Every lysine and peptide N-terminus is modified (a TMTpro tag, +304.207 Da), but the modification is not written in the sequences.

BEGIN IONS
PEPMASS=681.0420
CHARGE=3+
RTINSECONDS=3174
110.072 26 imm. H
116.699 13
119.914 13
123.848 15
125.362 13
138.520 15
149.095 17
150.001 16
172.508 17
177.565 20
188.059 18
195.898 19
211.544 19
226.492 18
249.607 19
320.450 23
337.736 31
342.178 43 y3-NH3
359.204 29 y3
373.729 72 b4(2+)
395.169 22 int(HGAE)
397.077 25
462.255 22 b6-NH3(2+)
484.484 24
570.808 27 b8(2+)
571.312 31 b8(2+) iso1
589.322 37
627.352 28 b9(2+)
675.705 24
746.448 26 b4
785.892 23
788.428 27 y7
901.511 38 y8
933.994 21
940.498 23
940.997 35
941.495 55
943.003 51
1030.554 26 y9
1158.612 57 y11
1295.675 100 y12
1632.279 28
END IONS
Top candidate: ARVDHGAEIITQSPSR
Match confidence: 90%
Other candidates: none close
Precursor mass error: +0.2 ppm
Explained intensity: 48%
Cleavages seen: 6 of 15
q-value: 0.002
From protein: Microtubule-associated protein 2 (Map2, P20357)
Residues: 1771-1786
Measured neutral mass: 2040.104 Da

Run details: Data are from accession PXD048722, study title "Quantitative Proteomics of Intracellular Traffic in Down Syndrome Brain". Species: Mus musculus. The sample: strain: Ts65Dn x B6C3F1 offspring; material: cerebral cortex synaptic fraction; extract: Triton-insoluble synaptic fraction. Peptides were produced with trypsin as the protease. The spectra were recorded on Orbitrap Fusion.